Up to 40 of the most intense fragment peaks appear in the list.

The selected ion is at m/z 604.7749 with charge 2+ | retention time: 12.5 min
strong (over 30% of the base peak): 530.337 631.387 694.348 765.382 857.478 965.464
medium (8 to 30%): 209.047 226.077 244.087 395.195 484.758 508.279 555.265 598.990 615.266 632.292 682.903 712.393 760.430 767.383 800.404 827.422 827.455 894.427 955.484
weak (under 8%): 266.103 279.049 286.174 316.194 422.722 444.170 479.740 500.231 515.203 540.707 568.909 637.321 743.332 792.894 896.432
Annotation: y3 +YGR (395.195), y4 +I (508.279), y5 +E (637.321), y6 +G (694.348), y7 +A (765.382), y8 +E (894.427), y9 +A (965.464), b2 +NE (244.087), b4 +AE (444.170), b5 +A (515.203), b2-18 (226.077)
Interpretation: NEAEAGEIYGR
Estimated confidence: very strong
Intensity explained: 31%
Likely co-fragmented peptide: LVLRDDDQPETVQKR [z=3] - y4 (530.337), y5 (631.387), b6 (712.393), y6 (760.430), b7 (827.422), y7 (857.478)

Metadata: The proteins had been digested by trypsin.